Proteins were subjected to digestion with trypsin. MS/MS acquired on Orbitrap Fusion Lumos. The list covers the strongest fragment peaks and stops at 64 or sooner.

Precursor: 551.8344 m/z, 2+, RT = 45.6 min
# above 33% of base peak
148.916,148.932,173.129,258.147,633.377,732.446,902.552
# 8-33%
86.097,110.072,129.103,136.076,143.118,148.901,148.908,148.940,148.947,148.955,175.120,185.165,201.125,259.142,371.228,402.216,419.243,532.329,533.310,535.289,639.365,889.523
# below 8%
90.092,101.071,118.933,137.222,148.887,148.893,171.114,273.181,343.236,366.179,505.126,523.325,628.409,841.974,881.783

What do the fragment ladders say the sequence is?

Since the precursor at m/z 551.8344 has charge 2+, its neutral mass is 1101.654 Da.

From a start of water plus a proton (19.018), the y ions read from the C-terminal end:
y1 175.120: +156.102 = R
y3 419.243: +244.123 = possibly F + P, or L/I + M
y4 532.329: +113.086 = L/I
y5 633.377: +101.048 = T
y6 732.446: +99.069 = V
y8 902.552: +170.106 = possibly A + V, or G + L/I
End of the y ladder to MH+: 200.11 = possibly L/I + S, or T + V

b fragments, read from the N-terminus, starting with one proton (1.007):
b2 201.125: +200.118 = possibly L/I + S, or T + V
b3 258.147: +57.022 = G
b4 371.228: +113.081 = L/I

Partial sequence: [gap 200.118]GLVTL[gap 244.123]R. L stands for leucine or isoleucine, which have the same mass.

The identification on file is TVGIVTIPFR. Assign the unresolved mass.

TV weighs 200.116, for the gap of 200.118.
PF weighs 244.121, for the gap of 244.123.
Whole peptide: calculated 1101.655 Da, measured 1101.654.

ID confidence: 99%
Peak annotations: y8 902.552, a2 173.129, y6 732.446, b3 258.147, y5 633.377, imm. L/I 86.097, y1 175.120, b2 201.125, y3-17 402.216, y3 419.243, internal GI-28 143.118, y4 532.329, b4 371.228, a4 343.236, internal GI 171.114